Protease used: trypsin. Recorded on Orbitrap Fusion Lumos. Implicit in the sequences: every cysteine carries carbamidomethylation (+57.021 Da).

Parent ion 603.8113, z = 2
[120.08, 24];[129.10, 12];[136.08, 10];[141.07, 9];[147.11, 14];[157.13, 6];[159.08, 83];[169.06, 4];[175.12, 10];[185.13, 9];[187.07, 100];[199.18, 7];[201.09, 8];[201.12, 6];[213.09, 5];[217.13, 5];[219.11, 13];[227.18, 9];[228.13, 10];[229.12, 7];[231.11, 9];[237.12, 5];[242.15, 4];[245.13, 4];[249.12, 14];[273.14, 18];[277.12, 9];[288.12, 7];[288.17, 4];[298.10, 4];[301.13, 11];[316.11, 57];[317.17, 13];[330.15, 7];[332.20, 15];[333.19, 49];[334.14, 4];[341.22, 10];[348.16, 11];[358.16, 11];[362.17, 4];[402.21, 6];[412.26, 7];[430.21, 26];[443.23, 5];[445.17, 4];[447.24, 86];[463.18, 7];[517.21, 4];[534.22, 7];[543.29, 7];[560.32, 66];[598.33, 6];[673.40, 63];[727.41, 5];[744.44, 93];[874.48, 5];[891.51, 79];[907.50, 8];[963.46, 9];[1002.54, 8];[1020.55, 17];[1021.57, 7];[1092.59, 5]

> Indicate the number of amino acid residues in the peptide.
Peptide length = 10 residues.

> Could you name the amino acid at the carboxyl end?
Residue: lysine (K).

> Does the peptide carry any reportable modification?
No reportable modification.

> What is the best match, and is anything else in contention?
1. DAEFALINWK (99%)

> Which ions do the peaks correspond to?
immonium F 120.08, y1-H2O 129.10, y1 147.11, int. AL-CO 157.13, a2 159.08, b2-H2O 169.06, int. AL 185.13, b2 187.07, int. LI-CO 199.18, int. AE 201.09, int. FA 219.11, int. LI 227.18, int. IN 228.13, int. EF-CO 249.12, int. NW-CO 273.14, int. EF 277.12, a3 288.12, b3-H2O 298.10, int. NW 301.13, b3 316.11, int. AEF-H2O 330.15, int. FAL 332.20, y2 333.19, int. LIN 341.22, int. AEF 348.16, int. ALIN 412.26, y3-NH3 430.21, b4-H2O 445.17, y3 447.24, b4 463.18, b5 534.22, y4-NH3 543.29, y4 560.32, y5 673.40, y6-NH3 727.41, y6 744.44, y7-NH3 874.48, y7 891.51, y8-H2O 1002.54, y8 1020.55

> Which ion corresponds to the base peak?
What appears at m/z 187.07 is b2, namely the first 2 residues (DA), charge 1+.

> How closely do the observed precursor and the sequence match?
Referenced to the computed m/z of 603.8113, the error is 0.0 ppm.